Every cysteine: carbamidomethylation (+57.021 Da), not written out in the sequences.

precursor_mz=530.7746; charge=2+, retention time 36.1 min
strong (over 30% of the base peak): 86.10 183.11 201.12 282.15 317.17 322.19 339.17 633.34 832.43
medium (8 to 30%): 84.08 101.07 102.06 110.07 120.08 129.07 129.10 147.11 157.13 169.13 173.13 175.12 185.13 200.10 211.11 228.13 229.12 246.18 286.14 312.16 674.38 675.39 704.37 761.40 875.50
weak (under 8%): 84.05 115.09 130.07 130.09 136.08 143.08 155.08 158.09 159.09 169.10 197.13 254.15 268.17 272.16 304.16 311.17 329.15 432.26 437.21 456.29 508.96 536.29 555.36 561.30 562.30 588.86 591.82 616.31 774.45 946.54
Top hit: EVAGAPVDFR
Confidence: very strong, 99%
Mods: none
Chemical formula: C47H73N13O15
Calculated mass: 1059.5349 Da
Backbone bonds with an ion: 8 of 9
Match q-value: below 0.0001
From protein: Aldose-1-epimerase (FRAAL2426, Q0RN20)
Location: 199-208
Species: Frankia alni
Observed mass: 1059.535 Da
Ions assigned: 84.05 (Imm-E-H2O) | 101.07 (internal AG-CO) | 102.06 (a1+) | 120.08 (Imm-F) | 129.07 (internal AG) | 158.09 (y1-NH3+) | 169.10 (internal AP) | 169.13 (internal PV-CO) | 175.12 (y1+) | 197.13 (internal PV) | 200.10 (internal AGA) | 201.12 (a2+) | 211.11 (b2-H2O+) | 228.13 (internal VAG) | 229.12 (b2+) | 268.17 (internal APV) | 272.16 (a3+) | 282.15 (b3-H2O+) | 312.16 (internal PVD) | 317.17 (y5++) | 322.19 (y2+) | 339.17 (b4-H2O+) | 437.21 (y3+) | 536.29 (y4+) | 616.31 (y5-NH3+) | 633.34 (y5+) | 704.37 (y6+) | 761.40 (y7+) | 832.43 (y8+)

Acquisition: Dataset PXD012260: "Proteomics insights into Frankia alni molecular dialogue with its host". The sample analysed here came from Frankia alni ACN14a. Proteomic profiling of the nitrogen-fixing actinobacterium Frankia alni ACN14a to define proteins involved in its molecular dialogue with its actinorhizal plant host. The sample: strain: ACN14a. Proteins were subjected to digestion with trypsin. Spectra were acquired on Q Exactive.